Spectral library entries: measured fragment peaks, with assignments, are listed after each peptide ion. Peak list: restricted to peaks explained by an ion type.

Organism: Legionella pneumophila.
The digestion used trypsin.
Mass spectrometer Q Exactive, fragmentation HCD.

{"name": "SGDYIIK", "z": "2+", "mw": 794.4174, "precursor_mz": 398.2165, "peakList": [[117.066,430,"a2"],[127.050,40,"b2-H2O"],[129.102,594,"y1-H2O"],[130.086,429,"y1-NH3"],[136.076,1000,"immonium Y"],[145.061,600,"b2"],[147.113,853,"y1"],[242.186,40,"y2-H2O"],[260.088,262,"b3"],[260.197,838,"y2"],[336.119,213,"int GDY"],[373.281,151,"y3"],[392.182,194,"int DYI"],[395.157,81,"a4"],[423.151,97,"b4"],[449.203,150,"int GDYI"],[536.345,310,"y4"],[651.371,386,"y5"],[708.393,449,"y6"]]}
Estimated confidence: almost certain